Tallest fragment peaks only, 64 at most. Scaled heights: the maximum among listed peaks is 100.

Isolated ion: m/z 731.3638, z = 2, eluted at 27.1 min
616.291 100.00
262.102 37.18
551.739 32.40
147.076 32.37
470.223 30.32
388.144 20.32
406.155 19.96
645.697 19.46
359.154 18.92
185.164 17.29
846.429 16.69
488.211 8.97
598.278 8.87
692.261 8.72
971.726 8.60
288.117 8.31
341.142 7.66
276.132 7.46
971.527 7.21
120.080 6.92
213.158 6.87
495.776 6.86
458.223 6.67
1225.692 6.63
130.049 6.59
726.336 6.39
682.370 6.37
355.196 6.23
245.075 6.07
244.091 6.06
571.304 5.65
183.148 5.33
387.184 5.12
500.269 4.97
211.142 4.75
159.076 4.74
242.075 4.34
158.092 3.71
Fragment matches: 147.076 y1 +Q, 262.102 y2 +D, 406.155 y4 +GS, 616.291 y6 +PI, 213.158 b2 +IV, 500.269 b5 +SAE, 571.304 b6 +A, 846.429 b8 +FQ, 130.049 y1-NH3, 244.091 y2-H2O, 245.075 y2-NH3, 388.144 y4-H2O, 598.278 y6-H2O, 726.336 y7-H2O, 185.164 a2, 159.076 SA internal, 183.148 PI-CO internal, 211.142 PI internal, 276.132 FQ internal, 288.117 SAE internal, 355.196 PIGS internal, 359.154 SAEA internal, 387.184 VSAE internal, 470.223 PIGSD internal, 120.080 immonium F
Shortlist:
1. IVSAEAFQPIGSDQ	99%
Mods: none
Chemical formula: C64H100N16O23
Explained intensity: 76%
Backbone bonds with an ion: 7 of 13
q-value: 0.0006
Protein: Uncharacterized protein (SS50377_15511, V6LUM9)
Residues whose order the peaks leave open: I1-V2, S3-E5, F7-Q8, P9-I10, G11-S12

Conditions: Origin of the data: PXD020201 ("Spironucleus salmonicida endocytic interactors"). Source organism: Spironucleus salmonicida. Conditions of this sample: extract: native anti-HA co-immunoprecipitation eluate. Digested with trypsin. The instrument in this experiment was Orbitrap Fusion Lumos.